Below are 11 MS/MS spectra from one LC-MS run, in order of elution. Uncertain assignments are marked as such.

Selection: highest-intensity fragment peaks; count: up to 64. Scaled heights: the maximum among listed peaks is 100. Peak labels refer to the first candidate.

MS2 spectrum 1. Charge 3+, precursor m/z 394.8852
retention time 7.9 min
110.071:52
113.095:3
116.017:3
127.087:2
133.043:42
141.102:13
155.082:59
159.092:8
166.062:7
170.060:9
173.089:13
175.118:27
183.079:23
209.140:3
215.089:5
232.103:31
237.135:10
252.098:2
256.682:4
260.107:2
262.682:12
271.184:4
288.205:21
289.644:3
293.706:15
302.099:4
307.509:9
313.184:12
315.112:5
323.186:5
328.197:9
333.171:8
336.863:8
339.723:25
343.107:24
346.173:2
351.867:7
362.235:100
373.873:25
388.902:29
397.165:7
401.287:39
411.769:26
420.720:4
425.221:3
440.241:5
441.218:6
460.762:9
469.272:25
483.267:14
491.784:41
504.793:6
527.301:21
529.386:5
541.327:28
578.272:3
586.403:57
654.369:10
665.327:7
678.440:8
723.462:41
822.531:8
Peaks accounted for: 110.07 [Imm-H]; 133.04 [Imm-C(cam)]; 173.09 [a2]; 175.12 [y1]; 183.08 [b2-H2O]; 209.14 [int(VH-CO)]; 237.14 [int(VH)]; 260.11 [int(C(+57.02)V)]; 288.21 [y2]; 293.71 [y4²⁺]; 343.11 [b3-H2O]; 362.24 [y5²⁺]; 397.17 [int(C(+57.02)VH)]; 401.29 [y3]; 411.77 [y6²⁺]; 483.27 [y7-NH3²⁺]; 491.78 [y7²⁺]; 527.30 [y8²⁺]; 586.40 [y4]; 723.46 [y5]; 822.53 [y6]
Possible peptides:
1. EAC(+57.02)VHK(+57.02)ILR 90%
Molecular formula: C50H87N17O14S
Calculated monoisotopic mass: 1181.6339 Da
Matched intensity: 58%
Species: Homo sapiens

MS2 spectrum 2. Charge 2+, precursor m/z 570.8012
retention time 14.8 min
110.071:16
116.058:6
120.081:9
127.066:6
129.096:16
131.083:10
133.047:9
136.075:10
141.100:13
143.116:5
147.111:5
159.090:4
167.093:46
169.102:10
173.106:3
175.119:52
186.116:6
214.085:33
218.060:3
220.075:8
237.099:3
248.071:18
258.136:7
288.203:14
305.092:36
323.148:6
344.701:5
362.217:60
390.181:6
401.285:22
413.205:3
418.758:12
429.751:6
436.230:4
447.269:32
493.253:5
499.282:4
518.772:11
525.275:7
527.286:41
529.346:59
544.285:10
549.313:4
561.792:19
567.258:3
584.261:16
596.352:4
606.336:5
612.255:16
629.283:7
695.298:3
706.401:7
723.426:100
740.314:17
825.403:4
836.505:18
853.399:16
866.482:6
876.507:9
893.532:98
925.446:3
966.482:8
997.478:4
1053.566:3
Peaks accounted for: 110.07 [Imm-H]; 175.12 [y1]; 218.06 [int(C(+57.02)G)]; 220.08 [a2]; 248.07 [b2]; 288.20 [y2]; 305.09 [b3]; 323.15 [int(H(+57.02)Q)]; 362.22 [y5²⁺]; 401.29 [y3]; 418.76 [y6²⁺]; 436.23 [int(LH(+57.02)Q)]; 447.27 [y7²⁺]; 493.25 [int(GLH(+57.02)Q)]; 518.77 [y8-NH3²⁺]; 527.29 [y8²⁺]; 529.35 [y4]; 549.31 [int(LH(+57.02)QL)]; 561.79 [precursor-H2O²⁺]; 584.26 [a5]; 612.26 [b5]; 706.40 [y5-NH3]; 723.43 [y5]; 740.31 [b6]; 825.40 [a7]; 836.51 [y6]; 853.40 [b7]; 876.51 [y7-NH3]; 893.53 [y7]; 966.48 [b8]; 1053.57 [y8]
Possible peptides:
1. SC(+57.02)GLH(+57.02)QLLR 90%
Molecular formula: C47H81N17O14S
Calculated monoisotopic mass: 1139.5870 Da
Matched intensity: 73%

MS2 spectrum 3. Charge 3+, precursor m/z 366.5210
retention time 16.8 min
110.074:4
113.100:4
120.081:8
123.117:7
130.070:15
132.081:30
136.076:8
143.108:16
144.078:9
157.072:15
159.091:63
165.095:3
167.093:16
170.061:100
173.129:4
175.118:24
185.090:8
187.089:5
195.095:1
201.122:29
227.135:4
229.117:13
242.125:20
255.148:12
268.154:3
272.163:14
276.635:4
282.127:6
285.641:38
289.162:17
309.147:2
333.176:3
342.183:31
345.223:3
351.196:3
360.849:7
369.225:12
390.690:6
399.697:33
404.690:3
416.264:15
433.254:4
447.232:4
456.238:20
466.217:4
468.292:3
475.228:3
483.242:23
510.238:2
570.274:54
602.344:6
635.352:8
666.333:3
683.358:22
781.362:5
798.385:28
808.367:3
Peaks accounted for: 159.09 [Imm-W]; 173.13 [int(LS-CO)]; 175.12 [y1]; 201.12 [int(LS)]; 229.12 [int(LD)]; 242.13 [y3²⁺]; 276.64 [y4-H2O²⁺]; 285.64 [y4²⁺]; 289.16 [y2]; 333.18 [y5-H2O²⁺]; 342.18 [y5²⁺]; 360.85 [precursor-NH3³⁺]; 390.69 [y6-H2O²⁺]; 399.70 [y6²⁺]; 447.23 [y7-H2O²⁺]; 456.24 [y7²⁺]; 466.22 [y3-NH3]; 483.24 [y3]; 570.27 [y4]; 666.33 [y5-NH3]; 683.36 [y5]; 781.36 [y6-NH3]; 798.39 [y6]
Possible peptides:
1. WLDLSH(+57.02)NR 90%
Molecular formula: C48H72N16O14
Calculated monoisotopic mass: 1096.5414 Da
Matched intensity: 56%
Species: Homo sapiens

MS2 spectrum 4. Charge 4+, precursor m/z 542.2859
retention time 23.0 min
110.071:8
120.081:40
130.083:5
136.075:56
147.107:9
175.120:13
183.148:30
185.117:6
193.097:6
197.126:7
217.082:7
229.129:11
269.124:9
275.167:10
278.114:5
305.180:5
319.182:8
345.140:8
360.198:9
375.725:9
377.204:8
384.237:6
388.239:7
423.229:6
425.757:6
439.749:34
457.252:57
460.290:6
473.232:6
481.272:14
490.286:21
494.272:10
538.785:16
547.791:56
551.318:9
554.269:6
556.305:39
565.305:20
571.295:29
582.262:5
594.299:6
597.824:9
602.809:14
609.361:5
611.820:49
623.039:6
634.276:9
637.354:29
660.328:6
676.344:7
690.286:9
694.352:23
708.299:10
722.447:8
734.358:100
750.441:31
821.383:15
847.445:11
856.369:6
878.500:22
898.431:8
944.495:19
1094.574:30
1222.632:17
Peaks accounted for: 110.07 [Imm-H]; 120.08 [Imm-F]; 136.08 [Imm-Y]; 175.12 [y1]; 217.08 [int(TD)]; 229.13 [y4²⁺]; 269.12 [int(NPG)]; 278.11 [int(YN)]; 319.18 [b5²⁺]; 345.14 [int(QTD)]; 360.20 [y3]; 375.73 [b6²⁺]; 377.20 [b3]; 439.75 [b7²⁺]; 457.25 [y4]; 481.27 [b8-H2O²⁺]; 490.29 [b4]; 538.79 [b9-H2O²⁺]; 547.79 [b9²⁺]; 554.27 [y5-NH3]; 571.30 [y5]; 594.30 [y10²⁺]; 602.81 [b10-H2O²⁺]; 609.36 [a5]; 611.82 [b10²⁺]; 637.35 [b5]; 722.45 [a6]; 734.36 [y6]; 750.44 [b6]; 847.45 [y7]; 878.50 [b7]; 944.50 [y8]; 1094.57 [b9]; 1222.63 [b10]
Possible peptides:
1. (+26.02)-RGHLFLQTDQPIYNPGQR 70%
2. none of these 30%

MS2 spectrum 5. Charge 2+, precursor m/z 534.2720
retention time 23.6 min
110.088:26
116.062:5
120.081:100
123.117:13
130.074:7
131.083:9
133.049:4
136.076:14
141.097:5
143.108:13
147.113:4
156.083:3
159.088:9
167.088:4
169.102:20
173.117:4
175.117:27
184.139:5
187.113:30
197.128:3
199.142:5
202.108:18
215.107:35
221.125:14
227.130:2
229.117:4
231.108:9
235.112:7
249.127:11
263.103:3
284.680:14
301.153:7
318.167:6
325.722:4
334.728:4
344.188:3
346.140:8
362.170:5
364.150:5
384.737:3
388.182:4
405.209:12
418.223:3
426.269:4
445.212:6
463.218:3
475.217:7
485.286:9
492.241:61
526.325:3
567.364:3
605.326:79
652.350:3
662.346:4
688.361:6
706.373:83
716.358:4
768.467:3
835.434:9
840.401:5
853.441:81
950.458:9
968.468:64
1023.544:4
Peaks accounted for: 120.08 [Imm-F]; 175.12 [y1]; 263.10 [int(DF)]; 301.15 [y2-NH3]; 346.14 [int(DFT-H2O)]; 362.17 [b3]; 364.15 [int(DFT)]; 388.18 [y3-NH3]; 405.21 [y3]; 418.22 [y7-H2O²⁺]; 445.21 [b4-H2O]; 463.22 [b4]; 475.22 [y4-NH3]; 492.24 [y4]; 605.33 [y5]; 688.36 [y6-H2O]; 706.37 [y6]; 835.43 [y7-H2O]; 853.44 [y7]; 950.46 [y8-H2O]; 968.47 [y8]
Possible peptides:
1. VDFTLSSE(+14.02)R 90%
Molecular formula: C46H74N12O17
Calculated monoisotopic mass: 1066.5295 Da
Matched intensity: 62%

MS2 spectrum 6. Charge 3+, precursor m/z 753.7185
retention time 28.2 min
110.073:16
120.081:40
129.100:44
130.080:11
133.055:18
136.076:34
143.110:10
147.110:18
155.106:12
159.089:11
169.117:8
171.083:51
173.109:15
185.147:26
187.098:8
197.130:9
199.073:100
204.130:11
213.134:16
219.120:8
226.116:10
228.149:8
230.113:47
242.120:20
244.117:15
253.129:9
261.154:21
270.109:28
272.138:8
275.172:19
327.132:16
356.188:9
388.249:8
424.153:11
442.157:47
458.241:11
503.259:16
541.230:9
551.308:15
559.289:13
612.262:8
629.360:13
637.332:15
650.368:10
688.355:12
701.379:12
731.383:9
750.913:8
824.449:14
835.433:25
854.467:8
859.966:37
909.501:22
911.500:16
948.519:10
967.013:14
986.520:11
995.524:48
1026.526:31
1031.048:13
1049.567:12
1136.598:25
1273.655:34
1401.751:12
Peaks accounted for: 110.07 [Imm-H]; 120.08 [Imm-F]; 199.07 [b2]; 261.15 [y2]; 270.11 [b3]; 327.13 [b4]; 442.16 [b5]; 541.23 [b6]; 612.26 [b7]; 637.33 [y11²⁺]; 701.38 [y12²⁺]; 750.91 [y13²⁺]; 824.45 [y14²⁺]; 835.43 [y7]; 859.97 [y15²⁺]; 909.50 [y16²⁺]; 948.52 [y8]; 967.01 [y17²⁺]; 986.52 [y18-H2O²⁺]; 995.52 [y18²⁺]; 1031.05 [y19²⁺]; 1049.57 [y9]; 1136.60 [y10]; 1273.66 [y11]; 1401.75 [y12]
Possible peptides:
1. (+26.02)-DGAGDVAFVKHSTIFENLANK 85%
2. none of these 15%
Calculated monoisotopic mass: 2258.1331 Da
Matched intensity: 49%
Species: Homo sapiens

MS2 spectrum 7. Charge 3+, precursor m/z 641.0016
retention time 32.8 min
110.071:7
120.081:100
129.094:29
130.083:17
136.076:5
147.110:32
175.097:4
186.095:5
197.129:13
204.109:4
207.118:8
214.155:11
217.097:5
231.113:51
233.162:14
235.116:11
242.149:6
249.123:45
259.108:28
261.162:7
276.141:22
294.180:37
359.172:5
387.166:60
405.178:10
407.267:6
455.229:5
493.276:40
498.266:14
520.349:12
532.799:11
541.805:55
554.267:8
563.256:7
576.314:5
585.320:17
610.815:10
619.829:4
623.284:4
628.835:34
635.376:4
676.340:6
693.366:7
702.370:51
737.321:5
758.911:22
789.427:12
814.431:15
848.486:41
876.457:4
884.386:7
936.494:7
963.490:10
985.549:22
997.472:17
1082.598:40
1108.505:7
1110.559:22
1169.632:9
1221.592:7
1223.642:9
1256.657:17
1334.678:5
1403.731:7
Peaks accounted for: 110.07 [Imm-H]; 120.08 [Imm-F]; 214.16 [int(QL-CO)]; 242.15 [int(QL)]; 249.12 [a2]; 259.11 [b2-H2O]; 294.18 [y2]; 387.17 [b3-H2O]; 405.18 [b3]; 407.27 [y3]; 493.28 [y8²⁺]; 520.35 [y4]; 532.80 [y9-H2O²⁺]; 541.81 [y9²⁺]; 563.26 [int(PHGK(+27.99)D)]; 576.31 [y10-H2O²⁺]; 585.32 [y10²⁺]; 619.83 [y11-H2O²⁺]; 628.84 [y11²⁺]; 635.38 [y5]; 676.34 [int(PHGK(+27.99)DL)]; 693.37 [y12-H2O²⁺]; 702.37 [y12²⁺]; 758.91 [y13²⁺]; 814.43 [y14-NH3²⁺]; 848.49 [y7]; 985.55 [y8]; 1082.60 [y9]; 1169.63 [y10]; 1256.66 [y11]; 1403.73 [y12]
Possible peptides:
1. EFQLFSSPHGK(+27.99)DLLFK 90%
Molecular formula: C91H133N21O25
Calculated monoisotopic mass: 1919.9781 Da
Matched intensity: 66%
Species: Homo sapiens

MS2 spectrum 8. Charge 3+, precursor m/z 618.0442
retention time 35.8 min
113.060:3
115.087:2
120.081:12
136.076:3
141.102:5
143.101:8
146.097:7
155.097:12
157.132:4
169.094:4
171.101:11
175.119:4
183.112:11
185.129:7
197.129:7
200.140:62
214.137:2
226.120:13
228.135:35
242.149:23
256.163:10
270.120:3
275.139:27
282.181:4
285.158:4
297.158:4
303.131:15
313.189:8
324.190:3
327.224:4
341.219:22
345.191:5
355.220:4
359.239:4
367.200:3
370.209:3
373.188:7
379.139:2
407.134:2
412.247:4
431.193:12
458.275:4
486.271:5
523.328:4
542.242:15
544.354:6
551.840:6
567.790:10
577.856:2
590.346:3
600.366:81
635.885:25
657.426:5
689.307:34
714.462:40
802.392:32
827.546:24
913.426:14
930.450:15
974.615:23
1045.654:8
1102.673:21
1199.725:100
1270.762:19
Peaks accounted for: 120.08 [Imm-F]; 157.13 [int(IA-CO)]; 175.12 [y1]; 185.13 [int(IA)]; 200.14 [a2]; 226.12 [int(APG)]; 228.14 [b2]; 242.15 [int(AAV)]; 297.16 [int(APGA)]; 313.19 [int(AAVA)]; 324.19 [b3-NH3]; 341.22 [b3]; 359.24 [y3]; 373.19 [int(PGAF)]; 486.27 [int(PGAFL)]; 523.33 [y9²⁺]; 544.35 [y4]; 551.84 [y10²⁺]; 600.37 [y11²⁺]; 635.89 [y12²⁺]; 714.46 [y6]; 827.55 [y7]; 974.62 [y8]; 1045.65 [y9]; 1102.67 [y10]; 1199.73 [y11]; 1270.76 [y12]
Possible peptides:
1. NLIAAVAPGAFLGLK(+57.02)ALR 90%
Molecular formula: C86H146N24O21
Calculated monoisotopic mass: 1851.1094 Da
Matched intensity: 65%
Species: Homo sapiens

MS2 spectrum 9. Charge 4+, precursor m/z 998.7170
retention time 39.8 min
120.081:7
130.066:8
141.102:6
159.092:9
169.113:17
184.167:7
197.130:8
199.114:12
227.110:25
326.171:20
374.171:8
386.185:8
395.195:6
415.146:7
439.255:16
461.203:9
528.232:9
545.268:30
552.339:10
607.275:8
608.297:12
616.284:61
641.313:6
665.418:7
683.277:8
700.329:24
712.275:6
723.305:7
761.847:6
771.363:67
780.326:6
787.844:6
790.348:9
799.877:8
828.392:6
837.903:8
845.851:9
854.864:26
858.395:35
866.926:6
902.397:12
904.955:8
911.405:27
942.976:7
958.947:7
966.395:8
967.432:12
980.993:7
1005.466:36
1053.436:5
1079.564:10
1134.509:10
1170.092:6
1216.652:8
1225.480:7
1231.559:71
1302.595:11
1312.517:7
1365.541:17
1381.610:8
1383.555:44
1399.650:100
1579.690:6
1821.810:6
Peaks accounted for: 120.08 [Imm-F]; 159.09 [Imm-W]; 197.13 [int(PV)]; 326.17 [int(PVE)]; 374.17 [int(PEF)]; 386.19 [y7²⁺]; 395.20 [int(PAPE)]; 439.26 [int(PVEL)]; 461.20 [int(PEFS)]; 545.27 [y5]; 552.34 [int(PVELI)]; 607.28 [y11-H2O²⁺]; 616.28 [y11²⁺]; 683.28 [b13-H2O²⁺]; 700.33 [y13²⁺]; 723.31 [b6]; 771.36 [y7]; 780.33 [b7]; 790.35 [b15²⁺]; 845.85 [b16-H2O²⁺]; 854.86 [b16²⁺]; 858.40 [y8]; 902.40 [b17-H2O²⁺]; 911.41 [b17²⁺]; 958.95 [b18-H2O²⁺]; 1005.47 [y9]; 1053.44 [b9]; 1134.51 [y10]; 1225.48 [b11]; 1231.56 [y11]; 1302.60 [y12]; 1312.52 [b12]; 1365.54 [b13-H2O]; 1383.56 [b13]; 1399.65 [y13]; 1579.69 [b15]; 1821.81 [b17]
Possible peptides:
1. LHDNQN(+0.98)GWSGDSAPVELILSDETLPAPEFSPEPESGR 80%
2. LHDN(+0.98)QNGWSGDSAPVELILSDETLPAPEFSPEPESGR 15%
Same sequence; the site is what is uncertain.
Species: Homo sapiens

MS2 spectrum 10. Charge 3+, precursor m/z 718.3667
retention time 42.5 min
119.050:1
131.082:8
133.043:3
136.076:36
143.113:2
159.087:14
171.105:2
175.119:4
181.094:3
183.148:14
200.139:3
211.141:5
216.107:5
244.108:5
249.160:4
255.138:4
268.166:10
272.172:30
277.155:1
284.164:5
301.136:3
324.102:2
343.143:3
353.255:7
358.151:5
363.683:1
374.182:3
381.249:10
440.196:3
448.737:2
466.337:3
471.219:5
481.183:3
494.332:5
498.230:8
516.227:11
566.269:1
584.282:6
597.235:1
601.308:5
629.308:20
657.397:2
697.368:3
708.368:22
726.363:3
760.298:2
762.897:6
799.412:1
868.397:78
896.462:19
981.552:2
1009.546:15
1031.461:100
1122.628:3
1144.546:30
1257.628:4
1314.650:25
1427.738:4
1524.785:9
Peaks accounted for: 131.08 [a2]; 133.04 [Imm-C(cam)]; 136.08 [Imm-Y]; 175.12 [y1]; 244.11 [int(GW)]; 249.16 [int(LY-CO)]; 268.17 [int(PIG)]; 272.17 [y2]; 277.16 [int(LY)]; 324.10 [int(YC(+57.02))]; 358.15 [int(GWN)]; 381.25 [int(IPIG)]; 494.33 [int(PIGLL)]; 601.31 [a6]; 629.31 [b6]; 657.40 [int(PIGLLY)]; 708.37 [y6]; 726.36 [b7]; 762.90 [y13²⁺]; 868.40 [y7]; 896.46 [b9]; 981.55 [a10]; 1009.55 [b10]; 1031.46 [y8]; 1122.63 [b11]; 1144.55 [y9]; 1257.63 [y10]; 1314.65 [y11]; 1427.74 [y12]; 1524.79 [y13]
Possible peptides:
1. SAGWNIPIGLLYC(+57.02)D(-18.01)LPEPR 50%
2. SAGWNIPIGLLYC(+57.02)DLPE(-18.01)PR 35%
3. none of these 15%
Same sequence; the site is what is uncertain.
Species: Homo sapiens

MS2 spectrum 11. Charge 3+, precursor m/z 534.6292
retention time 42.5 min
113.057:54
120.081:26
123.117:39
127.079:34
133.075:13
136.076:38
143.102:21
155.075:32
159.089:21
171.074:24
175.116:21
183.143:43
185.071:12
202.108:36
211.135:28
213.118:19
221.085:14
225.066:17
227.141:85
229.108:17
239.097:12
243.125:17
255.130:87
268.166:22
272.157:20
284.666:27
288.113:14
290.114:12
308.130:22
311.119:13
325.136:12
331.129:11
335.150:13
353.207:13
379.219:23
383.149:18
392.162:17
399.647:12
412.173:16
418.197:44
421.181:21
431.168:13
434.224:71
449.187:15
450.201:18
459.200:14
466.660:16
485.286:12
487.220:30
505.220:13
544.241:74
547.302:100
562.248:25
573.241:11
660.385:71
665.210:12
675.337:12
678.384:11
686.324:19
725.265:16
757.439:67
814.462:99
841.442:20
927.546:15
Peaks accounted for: 136.08 [Imm-Y]; 175.12 [y1]; 227.14 [a2]; 255.13 [b2]; 268.17 [int(IGP)]; 335.15 [y2]; 379.22 [y6²⁺]; 418.20 [b3]; 434.22 [y3]; 487.22 [b4-H2O]; 544.24 [b5-H2O]; 547.30 [y4]; 562.25 [b5]; 660.39 [y5]; 675.34 [b6]; 757.44 [y6]; 814.46 [y7]; 927.55 [y8]
Possible peptides:
1. (+26.02)-DLYSGLIGPLIVC(+57.02)R 90%
Calculated monoisotopic mass: 1600.8647 Da
Matched intensity: 50%
Species: Homo sapiens

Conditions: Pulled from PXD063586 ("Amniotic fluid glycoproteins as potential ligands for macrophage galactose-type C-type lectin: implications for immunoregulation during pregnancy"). The biological material was derived from Homo sapiens. Recorded for this sample: material: amniotic fluid. The proteins were cleaved with trypsin. Data acquired on Orbitrap Exploris 480.